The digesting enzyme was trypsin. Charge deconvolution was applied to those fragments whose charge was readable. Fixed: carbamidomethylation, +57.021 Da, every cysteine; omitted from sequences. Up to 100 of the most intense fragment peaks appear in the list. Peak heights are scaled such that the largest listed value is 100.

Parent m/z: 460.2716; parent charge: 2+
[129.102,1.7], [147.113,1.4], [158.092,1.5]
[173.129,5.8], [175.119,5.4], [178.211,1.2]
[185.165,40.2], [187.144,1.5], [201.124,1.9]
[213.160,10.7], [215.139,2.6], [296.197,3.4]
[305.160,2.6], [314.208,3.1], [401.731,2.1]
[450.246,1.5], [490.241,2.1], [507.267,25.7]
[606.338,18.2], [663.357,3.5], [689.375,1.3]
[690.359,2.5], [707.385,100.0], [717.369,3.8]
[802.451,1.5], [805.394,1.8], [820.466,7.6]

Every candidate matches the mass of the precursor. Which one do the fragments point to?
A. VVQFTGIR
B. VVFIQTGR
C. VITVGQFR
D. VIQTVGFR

Answer: C
Compare the matched b and y ions: 2 for A, 2 for B, 8 for C and 4 for D.

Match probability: 99%
Peak assignments: y(1)-NH3 = 158.092, internal-TV-CO = 173.129, y(1) = 175.119, a(2) = 185.165, internal-IT-CO = 187.144, internal-TV = 201.124, b(2) = 213.160, internal-IT = 215.139, b(3)-H2O = 296.197, y(2)-NH3 = 305.160, b(3) = 314.208, y(7)-H2O 2+ = 401.731, y(3) = 450.246, y(4)-NH3 = 490.241, y(4) = 507.267, y(5) = 606.338, y(6)-H2O = 689.375, y(6)-NH3 = 690.359, y(6) = 707.385, y(7)-H2O = 802.451, y(7) = 820.466